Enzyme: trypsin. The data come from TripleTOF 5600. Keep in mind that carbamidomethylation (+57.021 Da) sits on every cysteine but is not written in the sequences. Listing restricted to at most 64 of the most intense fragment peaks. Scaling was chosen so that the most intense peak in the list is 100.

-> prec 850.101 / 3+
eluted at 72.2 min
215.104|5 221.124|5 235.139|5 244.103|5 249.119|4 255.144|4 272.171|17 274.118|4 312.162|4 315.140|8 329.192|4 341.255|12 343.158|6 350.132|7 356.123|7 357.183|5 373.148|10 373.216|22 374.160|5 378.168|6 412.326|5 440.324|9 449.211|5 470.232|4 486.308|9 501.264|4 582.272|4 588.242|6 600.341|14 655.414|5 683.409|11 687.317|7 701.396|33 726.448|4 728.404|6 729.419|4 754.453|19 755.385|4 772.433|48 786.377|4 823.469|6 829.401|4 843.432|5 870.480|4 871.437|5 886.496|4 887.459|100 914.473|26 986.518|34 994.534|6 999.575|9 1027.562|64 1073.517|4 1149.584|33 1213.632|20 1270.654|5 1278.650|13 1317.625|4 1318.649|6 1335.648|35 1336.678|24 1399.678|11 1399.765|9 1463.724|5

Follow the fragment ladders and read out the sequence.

The precursor at m/z 850.101, charge 3+, has a neutral mass of 2547.281 Da.

y series, C-terminal end first, starting from the mass of water plus a proton (19.018):
y2 272.171: +253.153 = perhaps P + R (order unknown)
y3 373.216: +101.045 = T
y4 486.308: +113.092 = L/I
y5 600.341: +114.033 = N
y6 701.396: +101.055 = T
y7 772.433: +71.037 = A
y8 887.459: +115.026 = D
y9 986.518: +99.059 = V
y10 1149.584: +163.066 = Y
y 1335.648: +186.064 = perhaps W, or A + D, or E + G (order unknown)
Delta (MH+ - last y): 1212.64 = an open gap

In the b series, reading runs from the N-terminus and begins at a proton (1.007):
b 341.255: +340.248 = an open gap
b 440.324: +99.069 = V
b 683.409: +243.085 = perhaps D + Q, or E + N, or G + W (order unknown)
b 754.453: +71.044 = A
b 914.473: +160.020 = C(+57.02)
b 1027.562: +113.089 = L/I
b 1213.632: +186.070 = W
b 1270.654: +57.022 = G
b 1399.678: +129.024 = E

What the steps support is <340.248>V<243.085>ACLWGEYVDATNLT<253.153>; they leave the rest open. L is written for L/I.

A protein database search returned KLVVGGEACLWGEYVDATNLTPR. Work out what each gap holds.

Gap 340.248 -> KLV (340.247)
Gap 243.085 -> GGE (243.086)
Gap 253.153 -> PR (253.154)
The whole peptide comes to 2547.279 Da, against 2547.281 measured.

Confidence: very strong, 99%
Identified fragments: 272.171 [y2 +PR], 373.216 [y3 +T], 486.308 [y4 +L], 600.341 [y5 +N], 701.396 [y6 +T], 772.433 [y7 +A], 887.459 [y8 +D], 986.518 [y9 +V], 1149.584 [y10 +Y], 1278.650 [y11 +E], 1335.648 [y12 +G], 341.255 [b3 +KLV], 440.324 [b4 +V], 683.409 [b7 +GGE], 754.453 [b8 +A], 914.473 [b9 +C], 1027.562 [b10 +L], 1213.632 [b11 +W], 1270.654 [b12 +G], 1399.678 [b13 +E], 255.144 [y2-NH3], 235.139 [y4-NH3 2+], 1317.625 [y12-H2O], 1318.649 [y12-NH3], 412.326 [a4], 655.414 [a7], 726.448 [a8], 215.104 [VD internal], 343.158 [VGGE internal], 350.132 [GEY internal], 373.148 [WGE internal], 378.168 [YVD internal]